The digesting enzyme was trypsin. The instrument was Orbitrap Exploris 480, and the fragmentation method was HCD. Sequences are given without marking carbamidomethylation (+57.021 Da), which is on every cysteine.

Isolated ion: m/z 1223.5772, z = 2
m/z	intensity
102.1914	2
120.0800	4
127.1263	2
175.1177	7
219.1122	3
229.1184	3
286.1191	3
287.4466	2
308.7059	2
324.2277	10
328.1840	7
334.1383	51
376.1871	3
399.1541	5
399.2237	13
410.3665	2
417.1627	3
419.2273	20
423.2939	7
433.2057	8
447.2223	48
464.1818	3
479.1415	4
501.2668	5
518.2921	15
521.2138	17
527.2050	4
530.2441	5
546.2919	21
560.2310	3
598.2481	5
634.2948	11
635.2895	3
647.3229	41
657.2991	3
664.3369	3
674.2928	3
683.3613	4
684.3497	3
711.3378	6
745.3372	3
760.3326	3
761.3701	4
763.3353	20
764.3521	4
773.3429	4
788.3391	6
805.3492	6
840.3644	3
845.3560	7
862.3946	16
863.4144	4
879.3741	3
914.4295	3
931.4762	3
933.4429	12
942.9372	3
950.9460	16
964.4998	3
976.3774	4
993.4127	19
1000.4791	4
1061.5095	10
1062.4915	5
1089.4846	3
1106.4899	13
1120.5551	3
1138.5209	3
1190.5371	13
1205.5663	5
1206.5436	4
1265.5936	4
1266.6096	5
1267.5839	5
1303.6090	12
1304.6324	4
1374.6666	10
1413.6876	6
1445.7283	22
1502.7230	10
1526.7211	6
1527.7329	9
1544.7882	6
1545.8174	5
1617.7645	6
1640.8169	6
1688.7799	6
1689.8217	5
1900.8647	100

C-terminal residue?
Arginine (R)

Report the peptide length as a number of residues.
22 residues long.

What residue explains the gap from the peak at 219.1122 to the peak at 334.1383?
Gap of 115.0261 observed, consistent with residue mass 115.0269 for aspartate (D).

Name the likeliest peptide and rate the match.
AFDLVPDADQALEQAVELGCER (confidence 0.99)

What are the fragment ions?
{"120.0800": "immonium F", "175.1177": "y1", "219.1122": "b2", "229.1184": "internal DL", "328.1840": "internal DLV", "334.1383": "b3", "376.1871": "internal FDL", "399.2237": "internal VELG", "419.2273": "a4", "447.2223": "b4", "518.2921": "a5", "521.2138": "y4", "527.2050": "internal PDADQ", "546.2919": "b5", "598.2481": "internal PDADQA", "634.2948": "y5", "745.3372": "y6-18", "763.3353": "y6", "862.3946": "y7", "933.4429": "y8", "950.9460": "y17^2", "1000.4791": "y18^2", "1061.5095": "y9", "1190.5371": "y10", "1303.6090": "y11", "1374.6666": "y12", "1502.7230": "y13", "1617.7645": "y14", "1688.7799": "y15", "1900.8647": "y17"}

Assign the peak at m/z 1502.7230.
That peak, m/z 1502.7230, is y13: the last 13 residues (QALEQAVELGCER), charge 1+.

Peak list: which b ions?
b2, b3, b4 and b5.

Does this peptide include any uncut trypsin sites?
No missed cleavages.

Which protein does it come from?
PF03932 family protein CutC (cutC, Q1MLZ6, Rhizobium johnstonii), residues 123 to 144; the same sequence is also encoded elsewhere (other genes: 1).